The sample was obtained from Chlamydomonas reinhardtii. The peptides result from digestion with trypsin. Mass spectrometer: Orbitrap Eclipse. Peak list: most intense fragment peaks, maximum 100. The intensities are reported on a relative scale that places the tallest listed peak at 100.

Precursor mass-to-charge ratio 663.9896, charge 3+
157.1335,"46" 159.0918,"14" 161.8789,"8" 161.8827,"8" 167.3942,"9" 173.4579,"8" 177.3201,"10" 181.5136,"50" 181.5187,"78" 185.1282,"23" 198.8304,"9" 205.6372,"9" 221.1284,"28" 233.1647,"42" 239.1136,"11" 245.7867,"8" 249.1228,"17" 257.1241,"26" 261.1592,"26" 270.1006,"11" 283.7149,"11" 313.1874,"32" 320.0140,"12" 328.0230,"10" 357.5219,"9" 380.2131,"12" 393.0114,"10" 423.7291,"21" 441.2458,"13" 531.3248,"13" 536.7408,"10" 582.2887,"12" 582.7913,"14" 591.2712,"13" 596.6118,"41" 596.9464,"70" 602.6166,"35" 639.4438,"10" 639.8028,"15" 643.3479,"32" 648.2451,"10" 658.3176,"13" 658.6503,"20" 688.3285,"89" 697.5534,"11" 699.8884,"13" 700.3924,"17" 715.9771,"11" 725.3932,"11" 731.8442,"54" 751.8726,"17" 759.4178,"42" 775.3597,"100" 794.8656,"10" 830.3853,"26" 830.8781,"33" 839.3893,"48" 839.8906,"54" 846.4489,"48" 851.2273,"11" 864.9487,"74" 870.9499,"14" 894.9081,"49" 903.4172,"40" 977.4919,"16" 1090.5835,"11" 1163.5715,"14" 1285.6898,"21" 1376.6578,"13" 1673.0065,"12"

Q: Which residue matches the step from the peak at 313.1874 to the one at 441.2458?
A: Delta = 128.0584; match: glutamine (Q) (residue mass 128.0586).

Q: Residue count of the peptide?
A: It contains 17 residues.

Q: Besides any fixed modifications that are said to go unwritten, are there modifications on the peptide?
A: No modifications to list.

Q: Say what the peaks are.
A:
157.13 → a2
159.09 → imm. W
185.13 → b2
257.12 → internal-QQ
313.19 → b3
380.21 → y6^2+
423.73 → y7^2+
441.25 → b4
531.32 → y4
582.29 → y9^2+
582.79 → y9^2+ M+1
602.62 → y15^3+
639.80 → y10^2+
658.32 → precursor-17^3+
658.65 → precursor-17^3+ M+1
688.33 → y11^2+
731.84 → y12^2+
759.42 → y6
775.36 → y13^2+
830.39 → y14-18^2+
830.88 → y14-17^2+
839.39 → y14^2+
839.89 → y14^2+ M+1
846.45 → y7
894.91 → y15-17^2+
903.42 → y15^2+
977.49 → y8
1163.57 → y9

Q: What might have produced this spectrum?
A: ALQQSSPDWMSPMKVER (0.99)